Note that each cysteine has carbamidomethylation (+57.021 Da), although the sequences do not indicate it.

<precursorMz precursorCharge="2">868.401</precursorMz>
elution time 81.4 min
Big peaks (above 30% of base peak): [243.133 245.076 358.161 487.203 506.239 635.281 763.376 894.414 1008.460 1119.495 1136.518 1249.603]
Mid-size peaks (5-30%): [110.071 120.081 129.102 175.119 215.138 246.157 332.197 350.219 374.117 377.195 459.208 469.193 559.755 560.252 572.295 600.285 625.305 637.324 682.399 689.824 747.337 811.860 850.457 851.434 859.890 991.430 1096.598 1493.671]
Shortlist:
- LQ(deam)DEIQNMKEEMAR (confidence 0.99)
PTMs: deamidation on Q2
Monoisotopic mass: 1734.7917 Da
Matched intensity: 87%
From protein: Vimentin (Vim, P20152)
Protein positions: 365-378
Protein's organism: Mus musculus
Order not fixed by the main ion series: none
Peak annotations: 175.119 y1, 215.138 a2, 243.133 b2, 245.076 internal-Q(deam)D, 246.157 y2, 358.161 b3, 374.117 internal-Q(deam)DE, 377.195 y3, 459.208 a4, 469.193 b4-H2O, 487.203 b4, 506.239 y4, 559.755 y9-H2O(2+), 560.252 y9-NH3(2+), 572.295 a5, 600.285 b5, 625.305 y10(2+), 635.281 y5, 689.824 y11(2+), 747.337 y12(2+), 763.376 y6, 811.860 y13(2+), 859.890 p-NH3(2+), 894.414 y7, 991.430 y8-NH3, 1008.460 y8, 1119.495 y9-NH3, 1136.518 y9, 1249.603 y10, 1493.671 y12

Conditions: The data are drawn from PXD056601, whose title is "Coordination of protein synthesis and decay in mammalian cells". Sample origin: Mus musculus. Digestion was done with trypsin. Acquisition details: instrument Orbitrap Exploris 480, fragmentation HCD.